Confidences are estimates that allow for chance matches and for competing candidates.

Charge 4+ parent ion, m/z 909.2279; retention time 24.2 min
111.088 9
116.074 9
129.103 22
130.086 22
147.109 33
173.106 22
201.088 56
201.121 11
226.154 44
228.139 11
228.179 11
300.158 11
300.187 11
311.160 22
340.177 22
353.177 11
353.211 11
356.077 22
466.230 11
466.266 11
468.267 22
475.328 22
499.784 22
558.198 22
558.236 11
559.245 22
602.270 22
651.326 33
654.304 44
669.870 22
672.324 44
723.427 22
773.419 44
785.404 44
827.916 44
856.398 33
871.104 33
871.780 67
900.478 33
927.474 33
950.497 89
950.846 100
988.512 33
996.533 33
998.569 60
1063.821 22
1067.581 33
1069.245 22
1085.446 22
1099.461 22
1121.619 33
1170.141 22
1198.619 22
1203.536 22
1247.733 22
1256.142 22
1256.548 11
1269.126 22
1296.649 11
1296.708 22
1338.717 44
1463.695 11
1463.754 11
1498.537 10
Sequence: AETQELLPIKDGPSTSLAKPEDSEVPKPTLWEK [90%]
Matched intensity: 36%
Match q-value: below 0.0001
Peak identities: y6 773.419, y8 +PK 998.569, y8(2+) 499.784, y14(2+) 827.916, y16(2+) +AK 927.474, y22(2+) 1198.619, y23(2+) +D 1256.142, y26(3+) +PIK 950.497, b2 +AE 201.088, b5 +TQE 559.245, b6 +L 672.324, b7 +L 785.404, b24(2+) 1269.126, y1-H2O 129.103, y1-NH3 130.086, y11-NH3 1296.708, b6-H2O 654.304

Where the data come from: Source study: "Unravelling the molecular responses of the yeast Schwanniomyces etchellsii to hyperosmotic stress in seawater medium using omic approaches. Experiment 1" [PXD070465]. Recorded for this sample: organism: Schwanniomyces etchellsii; strain: CECT 11406; material: yeast cells. Digestion of the proteins employed trypsin. Tandem mass spectra were obtained on TripleTOF 6600+.